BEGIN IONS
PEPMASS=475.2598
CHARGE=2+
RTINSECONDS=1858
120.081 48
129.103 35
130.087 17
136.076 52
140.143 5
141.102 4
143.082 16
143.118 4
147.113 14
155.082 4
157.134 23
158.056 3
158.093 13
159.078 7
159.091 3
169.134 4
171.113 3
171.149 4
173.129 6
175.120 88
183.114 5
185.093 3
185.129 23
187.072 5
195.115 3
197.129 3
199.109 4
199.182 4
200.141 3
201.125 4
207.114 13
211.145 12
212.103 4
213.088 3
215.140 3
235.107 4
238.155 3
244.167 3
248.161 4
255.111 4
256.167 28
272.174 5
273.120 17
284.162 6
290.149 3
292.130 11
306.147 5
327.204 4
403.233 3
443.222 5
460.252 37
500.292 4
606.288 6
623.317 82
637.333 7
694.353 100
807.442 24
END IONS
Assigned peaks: y1 +R at 175.120; y2 +D at 290.149; y3 +L at 403.233; y4 +G at 460.252; y5 +Y at 623.317; y6 +A at 694.353; y7 +I at 807.442; b2 +AA at 143.082; b3 +I at 256.167; b4 +A at 327.204; y1-NH3 at 158.093; y2-NH3 at 273.120; y4-NH3 at 443.222; y5-NH3 at 606.288; b3-H2O at 238.155; int GL-CO at 143.118; int AI-CO at 157.134; int GL at 171.113; int AI at 185.129; int AY-CO at 207.114; int AY at 235.107; int AYG at 292.130; Imm-Y at 136.076
Peptide matches:
  AAIAYGLDR 0.99
Chemical formula: C42H68N12O13; Bonds covered: 7 of 8; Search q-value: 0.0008; Termini: one end was not made by the enzyme; Residues whose order the peaks leave open: none

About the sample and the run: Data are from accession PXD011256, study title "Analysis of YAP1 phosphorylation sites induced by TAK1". The origin of the sample is Homo sapiens. Sample conditions: strain: HEK293T; material: cells; genotype: Flag-YAP with HA-TAK1 overexpression; extract: anti-Flag immunoprecipitate (YAP). The proteins were cleaved with trypsin. Fragmentation was carried out by HCD, with LTQ Orbitrap Elite as the instrument.